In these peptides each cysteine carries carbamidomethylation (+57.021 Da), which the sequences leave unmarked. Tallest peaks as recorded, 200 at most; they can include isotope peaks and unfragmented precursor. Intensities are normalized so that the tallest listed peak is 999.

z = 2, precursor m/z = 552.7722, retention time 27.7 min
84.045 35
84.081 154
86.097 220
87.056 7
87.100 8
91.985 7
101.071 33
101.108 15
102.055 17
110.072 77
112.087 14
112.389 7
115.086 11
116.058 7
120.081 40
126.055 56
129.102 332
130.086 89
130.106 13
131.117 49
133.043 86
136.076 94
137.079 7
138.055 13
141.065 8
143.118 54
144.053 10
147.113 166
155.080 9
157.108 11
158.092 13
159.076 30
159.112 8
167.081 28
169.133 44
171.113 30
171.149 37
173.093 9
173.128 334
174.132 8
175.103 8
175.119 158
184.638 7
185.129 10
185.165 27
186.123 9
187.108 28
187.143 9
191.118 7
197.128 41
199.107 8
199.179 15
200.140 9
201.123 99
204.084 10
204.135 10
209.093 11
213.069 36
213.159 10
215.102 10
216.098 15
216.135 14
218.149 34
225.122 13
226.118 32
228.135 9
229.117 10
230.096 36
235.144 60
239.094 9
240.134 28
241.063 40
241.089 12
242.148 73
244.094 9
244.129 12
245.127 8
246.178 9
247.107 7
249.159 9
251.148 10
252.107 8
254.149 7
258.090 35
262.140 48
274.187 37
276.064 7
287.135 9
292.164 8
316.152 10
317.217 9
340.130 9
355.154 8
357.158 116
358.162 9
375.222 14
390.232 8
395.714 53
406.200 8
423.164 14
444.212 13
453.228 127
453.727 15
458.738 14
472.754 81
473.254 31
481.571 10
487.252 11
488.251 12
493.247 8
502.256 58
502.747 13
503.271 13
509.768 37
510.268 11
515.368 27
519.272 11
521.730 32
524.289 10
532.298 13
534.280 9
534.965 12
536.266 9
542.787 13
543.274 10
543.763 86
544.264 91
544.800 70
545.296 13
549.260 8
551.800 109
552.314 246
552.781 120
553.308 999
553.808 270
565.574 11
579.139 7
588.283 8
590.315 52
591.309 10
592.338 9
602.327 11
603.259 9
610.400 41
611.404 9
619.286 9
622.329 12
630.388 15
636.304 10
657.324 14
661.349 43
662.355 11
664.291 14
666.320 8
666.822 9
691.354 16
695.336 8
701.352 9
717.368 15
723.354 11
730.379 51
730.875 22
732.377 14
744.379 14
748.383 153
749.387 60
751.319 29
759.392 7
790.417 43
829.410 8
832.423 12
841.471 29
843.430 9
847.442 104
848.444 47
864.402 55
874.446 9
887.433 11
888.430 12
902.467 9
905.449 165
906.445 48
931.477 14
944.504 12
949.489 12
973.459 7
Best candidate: CPVGTSQLDK, probability 0.99
Chemical formula: C45H77N13O17S
Calculated mass: 1103.5281 Da
Mass error: +1.6 ppm
Explained intensity: 29%
Backbone bonds with an ion: 8 of 9
Precursor neutral mass: 1103.530 Da
Residues the ladder does not order: S6-Q7
Fragment matches: 84.045 -> immonium Q-17, 84.081 -> immonium K-17, 86.097 -> immonium L/I, 87.100 -> immonium L/I M+1, 101.071 -> immonium Q, 101.108 -> immonium K, 129.102 -> y1-18, 130.086 -> y1-17, 130.106 -> y1-18 M+1, 133.043 -> a1, 147.113 -> y1, 230.096 -> a2, 244.129 -> y2-18, 254.149 -> int PVG, 258.090 -> b2, 262.140 -> y2, 357.158 -> b3, 358.162 -> b3 M+1, 375.222 -> y3, 472.754 -> y9^2, 473.254 -> y9^2 M+1, 543.763 -> parent-18^2, 544.264 -> parent-17^2, 590.315 -> y5, 691.354 -> y6, 730.379 -> y7-18, 748.383 -> y7, 749.387 -> y7 M+1, 847.442 -> y8, 848.444 -> y8 M+1, 944.504 -> y9

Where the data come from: Proteins were proteolysed with trypsin.